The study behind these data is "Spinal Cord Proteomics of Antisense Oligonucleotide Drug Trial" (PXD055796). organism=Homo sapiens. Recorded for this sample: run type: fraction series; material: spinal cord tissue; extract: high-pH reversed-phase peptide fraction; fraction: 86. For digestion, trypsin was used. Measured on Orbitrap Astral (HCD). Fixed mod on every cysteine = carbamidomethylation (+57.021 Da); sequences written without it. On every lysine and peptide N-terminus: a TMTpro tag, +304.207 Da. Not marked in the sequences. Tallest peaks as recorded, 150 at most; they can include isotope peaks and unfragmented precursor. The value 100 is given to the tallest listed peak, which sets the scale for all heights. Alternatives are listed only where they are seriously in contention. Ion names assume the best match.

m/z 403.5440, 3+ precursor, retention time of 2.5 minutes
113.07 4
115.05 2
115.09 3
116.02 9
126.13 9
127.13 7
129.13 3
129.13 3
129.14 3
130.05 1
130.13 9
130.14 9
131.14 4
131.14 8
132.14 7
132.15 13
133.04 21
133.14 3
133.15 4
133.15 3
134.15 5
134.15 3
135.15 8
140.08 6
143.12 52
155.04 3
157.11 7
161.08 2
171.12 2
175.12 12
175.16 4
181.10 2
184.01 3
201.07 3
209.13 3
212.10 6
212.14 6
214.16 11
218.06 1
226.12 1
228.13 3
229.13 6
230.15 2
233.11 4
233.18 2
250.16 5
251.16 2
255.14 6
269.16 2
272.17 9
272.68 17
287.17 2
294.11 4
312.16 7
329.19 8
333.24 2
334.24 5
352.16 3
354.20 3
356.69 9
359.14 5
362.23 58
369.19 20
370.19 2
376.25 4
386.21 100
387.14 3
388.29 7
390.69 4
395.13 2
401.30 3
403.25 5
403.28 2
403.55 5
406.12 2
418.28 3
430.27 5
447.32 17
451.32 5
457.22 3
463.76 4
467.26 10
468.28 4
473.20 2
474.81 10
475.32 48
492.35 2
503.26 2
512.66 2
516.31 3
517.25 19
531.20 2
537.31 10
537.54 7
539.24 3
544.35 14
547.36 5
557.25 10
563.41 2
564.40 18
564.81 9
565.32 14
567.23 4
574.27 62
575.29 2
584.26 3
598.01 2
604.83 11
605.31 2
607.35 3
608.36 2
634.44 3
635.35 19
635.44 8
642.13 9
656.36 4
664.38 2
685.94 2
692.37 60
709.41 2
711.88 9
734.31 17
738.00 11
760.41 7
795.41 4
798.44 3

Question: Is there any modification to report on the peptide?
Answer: No, none.

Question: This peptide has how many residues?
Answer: Peptide length = 9 residues.

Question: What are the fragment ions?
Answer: 175.12: y1+; 272.17: y2+; 329.19: y3+; 386.21: y4+; 517.25: y5+; 574.27: y6+; 734.31: y7+; 362.23: b1+; 475.32: b2+; 635.35: b3+; 692.37: b4+; 157.11: y1-H2O+; 255.14: y2-NH3+; 312.16: y3-NH3+; 369.19: y4-NH3+; 557.25: y6-NH3+; 359.14: y7-NH3++; 334.24: a1+; 447.32: a2+; 607.35: a3+; 664.38: a4+; 403.55: precursor+++; 115.05: internal GG; 212.10: internal GGP; 218.06: internal CG; 406.12: internal CGMG; 133.04: immonium C(cam); 126.13: tag reporter; 127.13: tag reporter; 129.13: tag reporter; 129.13: tag reporter; 129.14: tag reporter; 130.13: tag reporter; 130.14: tag reporter; 131.14: tag reporter; 131.14: tag reporter; 132.14: tag reporter; 132.15: tag reporter; 133.14: tag reporter; 133.15: tag reporter; 133.15: tag reporter; 134.15: tag reporter; 134.15: tag reporter; 135.15: tag reporter; 370.19: y4-NH3+ M+1; 608.36: a3+ M+1

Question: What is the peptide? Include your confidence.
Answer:
1) GLCGMGGPR: 99%

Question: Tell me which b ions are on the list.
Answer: b1, b2, b3 and b4.

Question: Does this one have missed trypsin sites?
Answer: No, none.

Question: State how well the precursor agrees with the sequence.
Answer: With a calculated m/z of 403.5448, the error comes to -2.0 ppm.